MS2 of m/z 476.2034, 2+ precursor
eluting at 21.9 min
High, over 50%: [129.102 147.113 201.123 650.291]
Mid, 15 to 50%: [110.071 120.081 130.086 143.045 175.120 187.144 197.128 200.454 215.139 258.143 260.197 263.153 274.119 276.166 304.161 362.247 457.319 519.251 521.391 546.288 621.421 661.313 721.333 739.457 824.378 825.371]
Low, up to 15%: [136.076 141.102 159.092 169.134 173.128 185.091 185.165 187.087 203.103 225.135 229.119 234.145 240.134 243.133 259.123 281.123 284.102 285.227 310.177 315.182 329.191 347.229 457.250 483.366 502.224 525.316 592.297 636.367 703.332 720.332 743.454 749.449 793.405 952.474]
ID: DWMNETR (probable)
PTMs: none; Chemical formula: C39H58N12O14S; Calculated monoisotopic mass: 950.3916 Da; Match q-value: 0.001; Protein's organism: Apis mellifera; Neutral mass: 950.392 Da; Residues the ladder does not order: D1-W2, N4-E5
Peak identities: imm. W (159.092); y1 (175.120); a2 (274.119); y2 (276.166); b2-H2O (284.102); y4-NH3 (502.224); y4 (519.251); y5 (650.291)
Likely interfering peptide: LETEKYDLEER (3+), giving b2 (243.133); y2 (304.161); y4 (546.288); y5 (661.313); y6 (824.378); y7 (952.474)

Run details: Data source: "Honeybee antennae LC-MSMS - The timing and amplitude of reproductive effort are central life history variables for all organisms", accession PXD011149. The biological source of the sample is Apis mellifera. Nurse bee antennae homogenized in liquid nitrogen, urea/thiourea/CHAPS lysis, trypsin digestion, high pH reversed-phase fractionation into 7 fractions; nano-LC-MS/MS on Q Exactive HF with EASY-nLC 1200; label-free quantification in PEAKS. Digestion of the proteins employed trypsin.